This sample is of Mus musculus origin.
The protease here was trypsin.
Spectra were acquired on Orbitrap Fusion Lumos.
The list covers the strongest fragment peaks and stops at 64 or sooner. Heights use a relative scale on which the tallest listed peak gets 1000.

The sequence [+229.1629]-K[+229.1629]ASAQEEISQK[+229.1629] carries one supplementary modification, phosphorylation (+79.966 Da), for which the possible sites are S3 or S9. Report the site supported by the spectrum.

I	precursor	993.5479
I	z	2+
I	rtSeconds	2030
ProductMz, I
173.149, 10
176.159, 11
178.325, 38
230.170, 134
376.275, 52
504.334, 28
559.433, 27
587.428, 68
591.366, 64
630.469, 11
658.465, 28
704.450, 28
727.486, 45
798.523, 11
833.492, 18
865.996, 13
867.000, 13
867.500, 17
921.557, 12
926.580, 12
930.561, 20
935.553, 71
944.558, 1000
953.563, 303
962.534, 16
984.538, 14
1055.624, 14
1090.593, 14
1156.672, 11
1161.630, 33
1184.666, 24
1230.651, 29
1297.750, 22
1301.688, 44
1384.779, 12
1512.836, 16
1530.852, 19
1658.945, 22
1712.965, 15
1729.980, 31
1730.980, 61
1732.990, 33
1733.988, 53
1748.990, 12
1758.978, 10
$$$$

S3 is the modified position, so the peptide reads [+229.1629]-K[+229.1629]AS[+79.9663]AQEEISQK[+229.1629]. y3 at 591.366, y4 at 704.450 and y8 at 1161.630 can be matched with the modification on S3, but not with it on S9.

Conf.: 0.99
Peak labels: {"prec-H3PO4++": 944.558, "intact tag": 230.170, "b1": 587.428, "y3": 591.366, "y1": 376.275, "b3-H3PO4": 727.486, "y10-H3PO4": 1301.688, "y8": 1161.630, "y9-H3PO4": 1230.651, "y2": 504.334, "y4": 704.450, "b2": 658.465, "a1": 559.433, "b7-H3PO4": 1184.666, "b8-H3PO4": 1297.750, "y5": 833.492, "y6": 962.534, "b10-H3PO4": 1512.836, "prec-H2O++": 984.538, "b6-H3PO4": 1055.624, "y7": 1090.593, "b5-H3PO4": 926.580, "b9-H3PO4": 1384.779, "a2": 630.469, "b4-H3PO4": 798.523}